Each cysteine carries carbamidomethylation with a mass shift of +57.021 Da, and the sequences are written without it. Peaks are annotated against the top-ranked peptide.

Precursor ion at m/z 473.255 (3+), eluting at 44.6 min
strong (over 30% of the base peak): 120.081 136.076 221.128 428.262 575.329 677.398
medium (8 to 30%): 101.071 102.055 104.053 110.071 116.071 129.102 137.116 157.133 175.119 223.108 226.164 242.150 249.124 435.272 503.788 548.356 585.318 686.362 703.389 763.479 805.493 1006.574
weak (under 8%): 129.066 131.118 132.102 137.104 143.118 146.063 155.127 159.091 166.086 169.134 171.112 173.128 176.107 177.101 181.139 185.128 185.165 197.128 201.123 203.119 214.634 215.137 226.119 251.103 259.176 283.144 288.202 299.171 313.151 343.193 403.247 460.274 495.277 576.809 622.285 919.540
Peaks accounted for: 175.119 (y1), 288.202 (y2), 435.272 (y3), 548.356 (y4), 677.398 (y5), 805.493 (y6), 403.247 (y6++), 919.540 (y7), 460.274 (y7++), 1006.574 (y8), 503.788 (y8++), 585.318 (y9++), 249.124 (b2), 495.277 (y8-NH3++), 576.809 (y9-NH3++), 221.128 (a2), 223.108 (internal YS-CO), 251.103 (internal YS), 102.055 (imm E), 120.081 (imm F), 136.076 (imm Y)
Call: TFYSNKEIFLR - 0.99
PTMs: none; Formula: C67H100N16O18; Stretches of unproven order: T1-F2

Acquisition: The biological source of the sample is Homo sapiens. Sample conditions: strain: MCF-7; material: cell lysate; method: SILAC, Q Exactive; silac pair: MCF-7 vs MCF-7 control. Fragmentation was carried out by HCD.